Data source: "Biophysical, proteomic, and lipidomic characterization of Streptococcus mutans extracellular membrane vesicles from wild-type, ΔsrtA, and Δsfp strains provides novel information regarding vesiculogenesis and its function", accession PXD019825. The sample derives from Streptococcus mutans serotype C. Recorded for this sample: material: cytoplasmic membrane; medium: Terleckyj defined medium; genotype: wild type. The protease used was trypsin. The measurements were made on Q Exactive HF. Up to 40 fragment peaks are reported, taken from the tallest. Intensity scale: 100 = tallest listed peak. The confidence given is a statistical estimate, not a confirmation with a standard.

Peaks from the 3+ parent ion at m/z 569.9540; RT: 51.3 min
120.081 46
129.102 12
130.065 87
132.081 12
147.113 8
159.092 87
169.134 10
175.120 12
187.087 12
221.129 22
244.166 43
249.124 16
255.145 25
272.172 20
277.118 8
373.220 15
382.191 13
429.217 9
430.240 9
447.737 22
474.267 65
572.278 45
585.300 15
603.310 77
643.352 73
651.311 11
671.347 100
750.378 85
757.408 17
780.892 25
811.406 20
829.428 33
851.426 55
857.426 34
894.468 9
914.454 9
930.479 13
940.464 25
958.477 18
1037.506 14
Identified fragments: y1 +R (175.120), y2 +P (272.172), y3 +T (373.220), y4 +T (474.267), y5 +E (603.310), y6 +F (750.378), y7 +T (851.426), y8 +W (1037.506), b5 (572.278), b6 +V (671.347), b7 +W (857.426), b7^2 (429.217), b8 +T (958.477), y2-17 (255.145), y5-18 (585.300), b8-18 (940.464), a6 (643.352), a7 (829.428), a8 (930.479), internal-TF-28 (221.129), internal-TF (249.124), internal-FE (277.118), immonium F (120.081), immonium W (159.092)
Putative peptide: RQETGVWTFETTPR (99%)
Elemental formula: C75H114N22O24 | Precursor mass error: +1.5 ppm | Intensity explained: 74% | Source protein: Aminopeptidase (IGS65_002615, A0AAX1K4D9) | Location: 167-180 | Measured neutral mass: 1706.840 Da | Order taken from the database: R1-G5